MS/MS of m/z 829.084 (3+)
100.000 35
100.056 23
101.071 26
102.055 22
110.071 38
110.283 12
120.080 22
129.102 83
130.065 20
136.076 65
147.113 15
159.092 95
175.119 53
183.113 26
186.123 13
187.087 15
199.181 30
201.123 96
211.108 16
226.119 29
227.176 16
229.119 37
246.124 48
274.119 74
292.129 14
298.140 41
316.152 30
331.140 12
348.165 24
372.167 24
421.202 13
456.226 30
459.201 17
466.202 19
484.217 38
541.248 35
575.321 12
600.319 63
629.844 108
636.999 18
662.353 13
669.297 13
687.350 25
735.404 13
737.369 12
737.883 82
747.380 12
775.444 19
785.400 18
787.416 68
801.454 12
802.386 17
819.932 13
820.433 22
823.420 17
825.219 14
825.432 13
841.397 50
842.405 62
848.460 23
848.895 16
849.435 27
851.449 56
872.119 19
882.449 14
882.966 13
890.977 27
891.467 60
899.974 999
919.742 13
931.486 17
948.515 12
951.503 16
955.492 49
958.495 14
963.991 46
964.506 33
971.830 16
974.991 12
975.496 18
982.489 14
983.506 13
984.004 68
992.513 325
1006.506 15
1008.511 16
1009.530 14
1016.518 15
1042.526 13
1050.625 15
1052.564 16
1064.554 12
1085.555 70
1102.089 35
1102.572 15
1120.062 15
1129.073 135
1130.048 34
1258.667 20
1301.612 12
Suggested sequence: EVSWGQPQVTDASHLVVFCARR
Match probability: 0.99
Modifications: none
Molecular formula: C109H169N33O32S
Backbone bonds with an ion: 11 of 21
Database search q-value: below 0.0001
Precursor neutral mass: 2484.230 Da
Residues whose order the peaks leave open: E1-V2, A12-R21
Interpreted peaks: imm Q = 101.071; a1 = 102.055; imm H = 110.071; imm F = 120.080; imm W = 159.092; y1 = 175.119; a2 = 201.123; b2-H2O = 211.108; int(QP) = 226.119; b2 = 229.119; int(SW-CO) = 246.124; int(SW) = 274.119; b3-H2O = 298.140; b3 = 316.152; int(SWG) = 331.140; int(WGQ) = 372.167; int(SWGQ) = 459.201; b4-H2O = 484.217; y11²⁺ = 629.844; b6-H2O = 669.297; y12²⁺ = 687.350; y13²⁺ = 737.883; y14²⁺ = 787.416; prec-NH3³⁺ = 823.420; y15²⁺ = 851.449; y16-H2O²⁺ = 890.977; y16-NH3²⁺ = 891.467; y16²⁺ = 899.974; y17-NH3²⁺ = 955.492; y17²⁺ = 963.991; b18-NH3²⁺ = 982.489; y18-H2O²⁺ = 983.506; y18-NH3²⁺ = 984.004; y18²⁺ = 992.513; y19²⁺ = 1085.555; y20-H2O²⁺ = 1120.062; y20²⁺ = 1129.073

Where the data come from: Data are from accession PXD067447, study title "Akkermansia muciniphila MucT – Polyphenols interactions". The sample was taken from Akkermansia muciniphila ATCC BAA-835. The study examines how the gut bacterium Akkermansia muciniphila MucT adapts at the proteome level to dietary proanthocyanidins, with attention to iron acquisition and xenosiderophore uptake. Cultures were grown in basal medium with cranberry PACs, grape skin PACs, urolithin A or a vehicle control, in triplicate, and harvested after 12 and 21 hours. Sample conditions: strain: MucT (ATCC BAA-835); material: cells; medium: basal medium; treatment: vehicle control; time: 21 h. Proteins were cut into peptides with trypsin. Tandem mass spectra were obtained on Orbitrap Exploris 480 by means of HCD fragmentation.